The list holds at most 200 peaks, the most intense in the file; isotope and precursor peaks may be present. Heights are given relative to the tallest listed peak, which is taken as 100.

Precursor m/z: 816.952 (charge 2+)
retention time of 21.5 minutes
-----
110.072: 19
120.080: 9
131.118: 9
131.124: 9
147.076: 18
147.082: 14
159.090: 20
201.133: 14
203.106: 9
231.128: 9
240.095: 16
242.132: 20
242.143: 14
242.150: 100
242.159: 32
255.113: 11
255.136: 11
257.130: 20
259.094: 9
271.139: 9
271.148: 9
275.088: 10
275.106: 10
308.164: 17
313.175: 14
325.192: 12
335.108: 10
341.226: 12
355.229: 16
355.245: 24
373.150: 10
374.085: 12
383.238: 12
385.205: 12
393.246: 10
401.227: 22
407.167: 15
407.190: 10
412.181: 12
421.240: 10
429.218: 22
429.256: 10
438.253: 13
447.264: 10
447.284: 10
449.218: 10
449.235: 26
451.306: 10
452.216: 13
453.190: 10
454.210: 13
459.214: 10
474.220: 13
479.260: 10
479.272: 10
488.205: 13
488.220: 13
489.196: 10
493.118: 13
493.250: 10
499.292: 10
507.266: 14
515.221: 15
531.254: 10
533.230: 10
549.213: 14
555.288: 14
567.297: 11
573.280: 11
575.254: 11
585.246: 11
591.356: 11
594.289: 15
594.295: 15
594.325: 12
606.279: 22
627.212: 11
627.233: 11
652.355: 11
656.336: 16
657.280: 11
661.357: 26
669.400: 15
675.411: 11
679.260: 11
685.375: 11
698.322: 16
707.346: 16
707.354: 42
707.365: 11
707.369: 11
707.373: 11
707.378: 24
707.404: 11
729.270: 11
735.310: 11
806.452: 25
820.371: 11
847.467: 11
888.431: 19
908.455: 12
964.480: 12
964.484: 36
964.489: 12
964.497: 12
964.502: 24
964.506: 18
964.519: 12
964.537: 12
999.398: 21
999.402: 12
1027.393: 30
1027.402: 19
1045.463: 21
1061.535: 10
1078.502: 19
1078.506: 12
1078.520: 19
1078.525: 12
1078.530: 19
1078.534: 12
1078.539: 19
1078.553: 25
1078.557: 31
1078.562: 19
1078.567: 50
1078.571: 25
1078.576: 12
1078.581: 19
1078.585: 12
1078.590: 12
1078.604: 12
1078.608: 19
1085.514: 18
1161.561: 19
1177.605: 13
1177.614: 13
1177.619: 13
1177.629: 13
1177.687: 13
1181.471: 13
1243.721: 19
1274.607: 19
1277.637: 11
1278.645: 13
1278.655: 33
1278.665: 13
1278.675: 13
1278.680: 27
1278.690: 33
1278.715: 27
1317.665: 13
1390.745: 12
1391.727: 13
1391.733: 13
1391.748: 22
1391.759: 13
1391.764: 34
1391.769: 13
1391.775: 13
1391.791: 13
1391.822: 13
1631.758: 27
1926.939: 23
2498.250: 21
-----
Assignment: LQITVNGTVLSSSGTR
Confidence in the match: very high
Formula: C68H121N21O25
Matched intensity: 13%
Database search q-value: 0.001
Observed mass: 1631.889 Da
Peak annotations:
242.150 b2
355.229 b3
507.266 y5
531.254 y11-NH3++
594.289 y6
652.355 b6-NH3
669.400 b6
707.378 y7
806.452 y8
964.506 y10
1061.535 y11-NH3
1078.553 y11
1177.619 y12
1278.665 y13
1391.748 y14

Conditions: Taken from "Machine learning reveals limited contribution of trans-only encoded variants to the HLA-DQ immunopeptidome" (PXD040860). Taxon: Homo sapiens. The sample: run type: fraction series; strain: IHW09013; material: HLA-homozygous B lymphoblastoid cells; medium: RPMI with 15% fetal bovine serum and sodium pyruvate; extract: HLA-DQ-bound peptides (SPVL3 antibody affinity eluate); fraction: RP-HPLC fraction 21. Undigested sample; no protease applied. What were the spectra measured on? TripleTOF 5600.